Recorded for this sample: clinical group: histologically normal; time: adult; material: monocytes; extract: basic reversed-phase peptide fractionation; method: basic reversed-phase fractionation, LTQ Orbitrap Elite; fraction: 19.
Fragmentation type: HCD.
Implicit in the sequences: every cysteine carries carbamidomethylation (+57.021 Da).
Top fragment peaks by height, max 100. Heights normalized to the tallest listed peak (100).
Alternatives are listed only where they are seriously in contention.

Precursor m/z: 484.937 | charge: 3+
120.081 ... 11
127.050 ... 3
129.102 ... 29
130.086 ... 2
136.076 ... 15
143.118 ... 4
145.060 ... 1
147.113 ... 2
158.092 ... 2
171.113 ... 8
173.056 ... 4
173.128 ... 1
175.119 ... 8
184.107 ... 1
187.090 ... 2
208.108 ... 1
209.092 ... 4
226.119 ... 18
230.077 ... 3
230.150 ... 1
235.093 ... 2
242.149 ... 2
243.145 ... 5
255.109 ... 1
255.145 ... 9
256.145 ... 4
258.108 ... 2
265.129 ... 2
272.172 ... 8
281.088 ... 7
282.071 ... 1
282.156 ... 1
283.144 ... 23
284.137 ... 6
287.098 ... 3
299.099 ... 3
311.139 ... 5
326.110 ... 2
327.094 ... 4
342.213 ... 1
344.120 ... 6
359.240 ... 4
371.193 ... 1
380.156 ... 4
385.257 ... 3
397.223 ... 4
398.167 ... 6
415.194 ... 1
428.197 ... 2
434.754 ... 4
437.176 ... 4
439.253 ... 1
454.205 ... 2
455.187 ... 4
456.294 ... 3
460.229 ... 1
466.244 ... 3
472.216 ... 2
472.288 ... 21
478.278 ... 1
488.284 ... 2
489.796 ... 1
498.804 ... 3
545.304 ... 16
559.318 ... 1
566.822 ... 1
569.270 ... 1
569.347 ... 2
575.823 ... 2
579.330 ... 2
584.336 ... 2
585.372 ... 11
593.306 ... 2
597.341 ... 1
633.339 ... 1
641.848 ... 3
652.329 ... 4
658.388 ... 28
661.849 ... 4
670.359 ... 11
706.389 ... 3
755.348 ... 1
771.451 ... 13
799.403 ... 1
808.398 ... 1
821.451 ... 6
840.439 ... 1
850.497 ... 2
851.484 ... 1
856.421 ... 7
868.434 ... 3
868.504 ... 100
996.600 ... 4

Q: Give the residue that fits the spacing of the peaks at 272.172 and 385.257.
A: Difference 113.085, in line with leucine or isoleucine (L/I) (residue mass 113.084).

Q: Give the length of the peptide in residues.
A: 13 residues in total.

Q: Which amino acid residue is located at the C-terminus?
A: Arginine, written R.

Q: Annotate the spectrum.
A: 143.12 is a2 | 145.06 is internal-GN[Deamidated]-CO | 158.09 is y1-NH3 | 171.11 is b2 | 173.06 is internal-GN[Deamidated] | 175.12 is y1 | 230.08 is internal-GN[Deamidated]G | 243.15 is internal-NK | 255.15 is y2-NH3 | 256.15 is internal-PW-CO | 272.17 is y2 | 284.14 is internal-PW | 287.10 is internal-N[Deamidated]GN | 344.12 is internal-GN[Deamidated]GN | 385.26 is y3 | 397.22 is internal-PWI | 415.19 is internal-N[Deamidated]GNK | 434.75 is y7^2+ | 472.29 is y4 | 489.80 is y8-H2O^2+ | 498.80 is y8^2+ | 575.82 is y10-NH3^2+ | 584.34 is y10^2+ | 585.37 is y5 | 597.34 is internal-PWISL | 633.34 is y11-NH3^2+ | 641.85 is y11^2+ | 661.85 is y12-NH3^2+ | 670.36 is y12^2+ | 771.45 is y6 | 840.44 is a8 | 850.50 is y7-H2O | 851.48 is y7-NH3 | 868.43 is b8 | 868.50 is y7 | 996.60 is y8

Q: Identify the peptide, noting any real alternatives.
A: IGN[Deamidated]GNKPWISLPR 98%